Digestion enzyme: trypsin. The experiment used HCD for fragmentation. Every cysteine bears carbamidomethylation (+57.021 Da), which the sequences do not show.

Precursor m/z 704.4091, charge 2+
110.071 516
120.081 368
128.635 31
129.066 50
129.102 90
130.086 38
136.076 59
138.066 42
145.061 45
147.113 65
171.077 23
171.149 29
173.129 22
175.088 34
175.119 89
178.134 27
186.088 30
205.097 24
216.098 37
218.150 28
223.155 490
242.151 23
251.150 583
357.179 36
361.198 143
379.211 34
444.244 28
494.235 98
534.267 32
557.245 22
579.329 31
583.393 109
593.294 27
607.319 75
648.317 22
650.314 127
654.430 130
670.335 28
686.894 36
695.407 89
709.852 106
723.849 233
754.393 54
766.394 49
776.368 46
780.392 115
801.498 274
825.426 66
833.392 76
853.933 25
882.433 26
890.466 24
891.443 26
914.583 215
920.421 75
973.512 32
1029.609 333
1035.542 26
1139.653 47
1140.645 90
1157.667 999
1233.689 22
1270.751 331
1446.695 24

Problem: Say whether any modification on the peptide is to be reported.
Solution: Negative.

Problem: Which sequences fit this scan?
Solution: HLQDLFAPLVVR (confidence 99%)

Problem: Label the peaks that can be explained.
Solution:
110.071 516 Imm-H
120.081 368 Imm-F
128.635 31 unknown
129.066 50 unknown
129.102 90 unknown
130.086 38 unknown
136.076 59 unknown
138.066 42 unknown
145.061 45 unknown
147.113 65 unknown
171.077 23 unknown
171.149 29 unknown
173.129 22 unknown
175.088 34 unknown
175.119 89 y1
178.134 27 unknown
186.088 30 unknown
205.097 24 unknown
216.098 37 unknown
218.150 28 unknown
223.155 490 a2
242.151 23 internal LQ
251.150 583 b2
357.179 36 internal LQD
361.198 143 b3-H2O
379.211 34 b3
444.244 28 unknown
494.235 98 b4
534.267 32 unknown
557.245 22 unknown
579.329 31 unknown
583.393 109 y5
593.294 27 unknown
607.319 75 b5
648.317 22 unknown
650.314 127 unknown
654.430 130 y6
670.335 28 unknown
686.894 36 unknown
695.407 89 parent-H2O 2+
709.852 106 unknown
723.849 233 unknown
754.393 54 b6
766.394 49 unknown
776.368 46 unknown
780.392 115 unknown
801.498 274 y7
825.426 66 b7
833.392 76 unknown
853.933 25 unknown
882.433 26 unknown
890.466 24 unknown
891.443 26 unknown
914.583 215 y8
920.421 75 unknown
973.512 32 unknown
1029.609 333 y9
1035.542 26 unknown
1139.653 47 y10-H2O
1140.645 90 y10-NH3
1157.667 999 y10
1233.689 22 b11
1270.751 331 y11
1446.695 24 unknown

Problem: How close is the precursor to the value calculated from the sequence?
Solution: The theoretical m/z is 704.4090, which gives an error of +0.2 ppm.

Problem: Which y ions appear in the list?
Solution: y1, y5, y6, y7, y8, y9, y10 and y11.